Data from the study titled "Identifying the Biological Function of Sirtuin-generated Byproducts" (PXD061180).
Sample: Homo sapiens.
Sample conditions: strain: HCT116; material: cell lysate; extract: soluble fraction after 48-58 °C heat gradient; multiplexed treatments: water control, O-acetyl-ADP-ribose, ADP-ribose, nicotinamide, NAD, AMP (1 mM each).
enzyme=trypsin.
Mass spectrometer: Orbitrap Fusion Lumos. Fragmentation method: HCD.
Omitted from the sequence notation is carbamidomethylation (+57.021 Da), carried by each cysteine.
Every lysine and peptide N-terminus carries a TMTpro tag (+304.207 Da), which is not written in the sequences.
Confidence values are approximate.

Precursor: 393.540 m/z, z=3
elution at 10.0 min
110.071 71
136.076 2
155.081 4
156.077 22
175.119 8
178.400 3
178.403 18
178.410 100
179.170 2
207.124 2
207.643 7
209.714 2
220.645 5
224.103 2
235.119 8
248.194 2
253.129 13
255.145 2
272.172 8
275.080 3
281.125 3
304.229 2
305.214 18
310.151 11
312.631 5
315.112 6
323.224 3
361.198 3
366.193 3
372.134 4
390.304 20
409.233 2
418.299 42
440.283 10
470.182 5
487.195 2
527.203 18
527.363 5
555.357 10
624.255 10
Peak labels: 110.07 (Imm-H), 418.30 (b1+), 156.08 (y1+), 390.30 (a1+), 305.21 (whole tag), 527.20 (y5+), 253.13 (y2+), 310.15 (y3+), 624.26 (y6+), 555.36 (b2+), 235.12 (y2-H2O+), 315.11 (int PGC), 312.63 (y6++), 470.18 (y4+), 527.36 (a2+), 155.08 (int PG), 372.13 (int PGCG), 275.08 (int GCG)
Sequence: LHPGCGPH
Match confidence: near certain, 99%
PTMs: only the fixed ones | Formula: C45[13C]7H80N14[15N]2O13S | Monoisotopic mass: 1177.5987 Da | Explained intensity: 59% | Bonds covered: 7 of 7 | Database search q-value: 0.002 | Observed mass: 1177.598 Da | Termini: one end was not made by the enzyme | Order not shown by the fragments: none